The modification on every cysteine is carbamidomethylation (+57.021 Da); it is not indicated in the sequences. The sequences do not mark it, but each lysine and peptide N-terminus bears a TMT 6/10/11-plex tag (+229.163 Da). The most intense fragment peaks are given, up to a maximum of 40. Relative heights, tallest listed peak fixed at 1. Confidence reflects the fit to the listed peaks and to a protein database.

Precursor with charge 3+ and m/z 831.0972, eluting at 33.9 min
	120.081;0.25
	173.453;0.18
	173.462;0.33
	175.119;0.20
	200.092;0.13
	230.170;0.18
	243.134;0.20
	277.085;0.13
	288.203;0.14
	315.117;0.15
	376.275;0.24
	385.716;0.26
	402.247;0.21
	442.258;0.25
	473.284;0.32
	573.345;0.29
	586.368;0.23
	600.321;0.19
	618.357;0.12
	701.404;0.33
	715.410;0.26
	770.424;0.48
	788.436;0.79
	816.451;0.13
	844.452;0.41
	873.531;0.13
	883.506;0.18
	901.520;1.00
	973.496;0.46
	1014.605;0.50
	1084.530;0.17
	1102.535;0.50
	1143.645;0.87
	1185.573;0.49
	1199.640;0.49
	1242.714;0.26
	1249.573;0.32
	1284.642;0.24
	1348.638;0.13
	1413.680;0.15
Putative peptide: TIEQSLLEVM[Oxidation]EEEELANLR [near certain]
Calculated mass: 2490.2726 Da; Mass error: -1.1 ppm; Share of listed intensity explained: 77%; Source protein: Radial spoke head protein 3 homolog (RSPH3, Q86UC2); Neutral mass: 2490.270 Da
Explained peaks:
| m/z | ion |
|---|---|
| 175.119 | y1 |
| 288.203 | y2 |
| 402.247 | y3 |
| 473.284 | y4 |
| 586.368 | y5 |
| 715.410 | y6 |
| 844.452 | y7 |
| 973.496 | y8 |
| 1102.535 | y9 |
| 1249.573 | y10 |
| 1348.638 | y11 |
| 573.345 | b3 |
| 701.404 | b4 |
| 788.436 | b5 |
| 901.520 | b6 |
| 1014.605 | b7 |
| 1143.645 | b8 |
| 1242.714 | b9 |
| 1084.530 | y9-H2O |
| 1185.573 | y10-CH4SO |
| 1284.642 | y11-CH4SO |
| 1413.680 | y12-CH4SO |
| 770.424 | b5-H2O |
| 883.506 | b6-H2O |
| 243.134 | internal-IE |
| 277.085 | internal-M[Oxidation]E |
| 230.170 | tag ion |

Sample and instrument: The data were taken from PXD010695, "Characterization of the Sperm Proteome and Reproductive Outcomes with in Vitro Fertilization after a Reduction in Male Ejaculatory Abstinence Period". Species: Homo sapiens. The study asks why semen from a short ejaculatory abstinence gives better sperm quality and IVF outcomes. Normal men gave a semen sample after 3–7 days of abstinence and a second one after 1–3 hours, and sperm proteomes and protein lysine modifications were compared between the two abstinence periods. The sample: material: sperm from semen; clinical group: normal. The digesting enzyme was trypsin. How were the spectra acquired? On Orbitrap Fusion, using HCD.